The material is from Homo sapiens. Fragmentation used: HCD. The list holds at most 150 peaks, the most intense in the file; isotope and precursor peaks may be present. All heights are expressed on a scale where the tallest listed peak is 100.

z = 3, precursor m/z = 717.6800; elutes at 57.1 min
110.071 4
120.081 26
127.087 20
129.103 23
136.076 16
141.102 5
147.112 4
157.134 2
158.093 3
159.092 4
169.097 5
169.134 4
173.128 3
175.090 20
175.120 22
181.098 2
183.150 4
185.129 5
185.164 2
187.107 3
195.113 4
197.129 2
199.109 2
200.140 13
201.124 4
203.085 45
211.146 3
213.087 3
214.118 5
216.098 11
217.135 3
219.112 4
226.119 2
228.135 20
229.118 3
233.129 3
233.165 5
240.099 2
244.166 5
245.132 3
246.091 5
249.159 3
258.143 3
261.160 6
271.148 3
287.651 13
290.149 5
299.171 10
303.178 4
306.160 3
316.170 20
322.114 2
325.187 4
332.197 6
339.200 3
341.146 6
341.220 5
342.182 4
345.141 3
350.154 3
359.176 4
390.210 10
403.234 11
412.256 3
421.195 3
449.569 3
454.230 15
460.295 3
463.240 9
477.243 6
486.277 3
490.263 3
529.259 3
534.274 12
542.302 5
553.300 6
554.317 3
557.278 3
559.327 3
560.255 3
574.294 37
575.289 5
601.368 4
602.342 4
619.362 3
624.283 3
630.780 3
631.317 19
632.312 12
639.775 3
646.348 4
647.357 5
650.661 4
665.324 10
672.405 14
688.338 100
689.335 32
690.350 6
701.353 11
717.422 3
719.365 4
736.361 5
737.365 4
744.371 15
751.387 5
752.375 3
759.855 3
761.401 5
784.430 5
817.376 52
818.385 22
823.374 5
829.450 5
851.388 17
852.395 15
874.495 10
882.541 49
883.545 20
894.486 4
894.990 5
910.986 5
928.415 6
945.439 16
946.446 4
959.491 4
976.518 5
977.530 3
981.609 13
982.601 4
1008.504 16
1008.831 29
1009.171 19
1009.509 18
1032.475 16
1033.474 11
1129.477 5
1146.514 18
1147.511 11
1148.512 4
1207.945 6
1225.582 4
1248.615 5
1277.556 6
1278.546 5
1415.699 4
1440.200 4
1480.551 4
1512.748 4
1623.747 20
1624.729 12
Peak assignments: 175.12 -> y1; 303.18 -> y2; 390.21 -> y3; 477.24 -> y4; 574.29 -> y5; 287.65 -> y5++; 631.32 -> y6; 688.34 -> y7; 817.38 -> y8; 945.44 -> y9; 1032.48 -> y10; 1146.51 -> y11; 1277.56 -> y12; 203.09 -> b2; 316.17 -> b3; 463.24 -> b4; 534.27 -> b5; 647.36 -> b6; 761.40 -> b7; 874.50 -> b8; 158.09 -> y1-NH3; 928.42 -> y9-NH3; 744.37 -> b7-NH3; 175.09 -> a2; 619.36 -> a6; 157.13 -> int. AL-CO; 185.13 -> int. AL; 200.14 -> int. LN-CO; 216.10 -> int. SQ; 217.14 -> int. ML-CO; 219.11 -> int. FA; 228.14 -> int. LN; 233.17 -> int. LF-CO; 245.13 -> int. ML; 246.09 -> int. MN; 261.16 -> int. LF; 299.17 -> int. ALN; 332.20 -> int. LFA; 341.15 -> int. EGGP; 341.22 -> int. LNI; 345.14 -> int. SQE; 359.18 -> int. NIM; 412.26 -> int. ALNI; 120.08 -> imm(F); 689.34 -> y7 iso1; 818.39 -> y8 iso1; 946.45 -> y9 iso1; 1033.47 -> y10 iso1; 1147.51 -> y11 iso1; 1148.51 -> y11 iso2
Top hit: AMLFALNIMNSQEGGPSSQR (90%)
Elemental formula: C90H147N27O30S2; Precursor mass error: -3.1 ppm; Intensity explained: 51%; Cleavages seen: 18 of 19; Protein match: Ena/VASP-like protein (EVL, Q9UI08); Location: 104-123; Organism: Homo sapiens; Precursor neutral mass: 2150.018 Da